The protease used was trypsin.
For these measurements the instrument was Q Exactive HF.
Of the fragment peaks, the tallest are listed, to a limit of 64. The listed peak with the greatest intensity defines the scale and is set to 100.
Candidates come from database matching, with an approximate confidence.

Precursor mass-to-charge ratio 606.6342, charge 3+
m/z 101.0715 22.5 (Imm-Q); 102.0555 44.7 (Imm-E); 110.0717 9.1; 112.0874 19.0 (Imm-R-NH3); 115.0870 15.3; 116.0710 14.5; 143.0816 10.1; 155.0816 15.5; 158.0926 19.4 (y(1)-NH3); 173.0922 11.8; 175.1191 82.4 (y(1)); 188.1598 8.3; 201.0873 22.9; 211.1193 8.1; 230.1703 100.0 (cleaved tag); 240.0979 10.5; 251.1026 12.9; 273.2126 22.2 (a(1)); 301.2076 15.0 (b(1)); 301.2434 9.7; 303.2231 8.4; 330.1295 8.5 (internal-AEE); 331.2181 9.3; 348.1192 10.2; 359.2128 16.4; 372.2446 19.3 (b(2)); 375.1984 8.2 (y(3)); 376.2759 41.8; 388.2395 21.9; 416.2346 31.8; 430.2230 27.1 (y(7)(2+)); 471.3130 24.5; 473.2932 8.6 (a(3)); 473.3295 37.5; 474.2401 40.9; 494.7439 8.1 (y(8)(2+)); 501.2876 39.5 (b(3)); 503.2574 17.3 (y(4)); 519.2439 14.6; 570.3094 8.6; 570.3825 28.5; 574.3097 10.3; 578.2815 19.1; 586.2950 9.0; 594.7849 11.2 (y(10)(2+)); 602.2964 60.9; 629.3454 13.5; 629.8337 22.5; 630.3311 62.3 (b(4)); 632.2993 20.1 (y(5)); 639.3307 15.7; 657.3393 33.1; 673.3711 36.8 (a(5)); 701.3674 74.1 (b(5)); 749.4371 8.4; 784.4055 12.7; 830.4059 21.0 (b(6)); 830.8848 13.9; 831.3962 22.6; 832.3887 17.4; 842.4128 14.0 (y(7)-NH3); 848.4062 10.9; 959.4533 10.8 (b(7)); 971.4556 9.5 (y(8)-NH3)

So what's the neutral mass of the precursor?
By the relation M = (m/z − 1.00728) × 3, M is 1816.881 Da.

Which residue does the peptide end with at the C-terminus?
Arginine, symbol R.

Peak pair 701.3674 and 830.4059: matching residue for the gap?
gap=129.0385; residue=glutamate (E); residue mass=129.0426

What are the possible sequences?
[+229.1629]-AAEEAEEAREQAER (confidence 99%)

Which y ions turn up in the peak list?
y1, y3, y4, y5, y7, y8 and y10.

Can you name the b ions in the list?
b1, b2, b3, b4, b5, b6 and b7.